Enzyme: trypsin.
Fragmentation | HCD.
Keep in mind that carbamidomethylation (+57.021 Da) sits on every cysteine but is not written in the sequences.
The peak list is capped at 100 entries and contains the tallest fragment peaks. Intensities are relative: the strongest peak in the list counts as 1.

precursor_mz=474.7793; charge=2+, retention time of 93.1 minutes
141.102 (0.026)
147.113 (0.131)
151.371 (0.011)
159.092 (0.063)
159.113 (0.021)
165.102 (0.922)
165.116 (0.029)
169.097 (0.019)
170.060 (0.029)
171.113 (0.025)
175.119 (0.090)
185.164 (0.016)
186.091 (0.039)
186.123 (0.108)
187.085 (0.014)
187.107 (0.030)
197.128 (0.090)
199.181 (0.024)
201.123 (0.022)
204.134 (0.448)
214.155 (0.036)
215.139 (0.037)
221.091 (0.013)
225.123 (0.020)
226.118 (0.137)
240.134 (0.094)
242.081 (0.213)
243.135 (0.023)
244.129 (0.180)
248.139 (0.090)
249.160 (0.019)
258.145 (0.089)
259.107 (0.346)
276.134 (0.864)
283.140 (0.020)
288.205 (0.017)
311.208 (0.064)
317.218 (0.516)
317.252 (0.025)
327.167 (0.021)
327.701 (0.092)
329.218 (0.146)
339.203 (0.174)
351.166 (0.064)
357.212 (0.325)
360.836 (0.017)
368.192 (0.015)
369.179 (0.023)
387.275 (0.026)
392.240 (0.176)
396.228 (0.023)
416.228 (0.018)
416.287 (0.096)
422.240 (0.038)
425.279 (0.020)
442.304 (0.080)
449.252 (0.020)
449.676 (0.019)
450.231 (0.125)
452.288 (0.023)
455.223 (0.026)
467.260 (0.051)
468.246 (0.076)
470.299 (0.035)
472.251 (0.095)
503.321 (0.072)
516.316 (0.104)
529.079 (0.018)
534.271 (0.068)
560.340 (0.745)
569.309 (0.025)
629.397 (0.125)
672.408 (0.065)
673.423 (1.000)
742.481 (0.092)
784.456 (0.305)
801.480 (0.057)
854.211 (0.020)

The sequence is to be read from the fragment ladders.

The precursor ion (m/z 474.7793, charge 2+) has a neutral mass of 947.544 Da.

y ions, from the C-terminus, starting at water plus a proton (19.018):
y1 147.113: +128.095 = K
y2 204.134: +57.021 = G
y3 317.218: +113.084 = L/I
y4 416.287: +99.069 = V
y5 503.321: +87.034 = S
y6 560.340: +57.019 = G
y7 673.423: +113.083 = L/I
y8 801.480: +128.057 = Q
Mass difference, last y ion to MH+: 147.07 = F

The assignment is FQIGSVIGK, and calculation gives its mass as 947.544 Da. These steps cannot tell L from I.

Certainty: 99%
Assigned peaks:
  673.423 y7+
  276.134 b2+
  560.340 y6+
  317.218 y3+
  204.134 y2+
  259.107 b2-NH3+
  357.212 int(IGSV)
  784.456 y8-NH3+
  244.129 int(GSV)
  392.240 y8-H2O++
  226.118 int(GSV-H2O)
  147.113 y1+
  186.123 y2-H2O+
  416.287 y4+
  240.134 int(IGS-H2O)
  248.139 a2+
  258.145 int(IGS)
  503.321 y5+
  801.480 y8+
  187.107 y2-NH3+
  171.113 int(IG)